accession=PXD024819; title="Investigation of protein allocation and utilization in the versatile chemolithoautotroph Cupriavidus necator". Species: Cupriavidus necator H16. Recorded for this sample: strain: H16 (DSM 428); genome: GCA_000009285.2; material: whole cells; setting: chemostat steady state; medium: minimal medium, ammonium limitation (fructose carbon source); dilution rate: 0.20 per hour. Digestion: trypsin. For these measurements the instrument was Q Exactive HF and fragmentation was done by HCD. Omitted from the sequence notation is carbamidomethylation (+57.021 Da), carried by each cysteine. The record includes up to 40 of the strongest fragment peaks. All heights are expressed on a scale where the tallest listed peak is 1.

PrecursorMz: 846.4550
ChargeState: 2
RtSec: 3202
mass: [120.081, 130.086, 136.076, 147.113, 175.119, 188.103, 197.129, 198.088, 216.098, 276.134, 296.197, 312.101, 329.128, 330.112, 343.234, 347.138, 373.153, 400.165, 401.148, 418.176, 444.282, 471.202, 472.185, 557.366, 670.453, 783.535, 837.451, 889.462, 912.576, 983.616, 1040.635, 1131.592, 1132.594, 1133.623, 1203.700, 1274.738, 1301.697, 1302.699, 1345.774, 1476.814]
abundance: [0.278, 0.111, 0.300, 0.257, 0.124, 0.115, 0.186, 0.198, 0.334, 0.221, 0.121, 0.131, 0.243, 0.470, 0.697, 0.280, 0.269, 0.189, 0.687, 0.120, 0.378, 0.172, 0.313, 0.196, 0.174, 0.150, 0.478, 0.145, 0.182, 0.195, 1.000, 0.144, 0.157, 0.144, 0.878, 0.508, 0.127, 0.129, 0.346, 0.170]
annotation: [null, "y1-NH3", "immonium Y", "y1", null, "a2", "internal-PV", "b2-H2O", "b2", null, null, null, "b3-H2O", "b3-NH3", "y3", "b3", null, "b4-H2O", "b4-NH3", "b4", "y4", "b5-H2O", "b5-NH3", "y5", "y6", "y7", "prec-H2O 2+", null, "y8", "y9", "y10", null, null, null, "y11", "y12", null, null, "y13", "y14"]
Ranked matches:
  QSMAAYGAEIILTPVK - 0.99
Modifications: none; Precursor error: -0.6 ppm; Matched intensity: 82%; Backbone bonds with an ion: 13 of 15; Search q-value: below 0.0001; Protein's organism: Cupriavidus necator; Stretches of unproven order: Q1-S2, P14-V15
Probable co-eluting peptide: FAGLGIEISQEEGLVK, 2+, precursor 845.46. Ions: 276.13 (b3) | 889.46 (y8) | 1131.59 (y10) | 1301.70 (y12)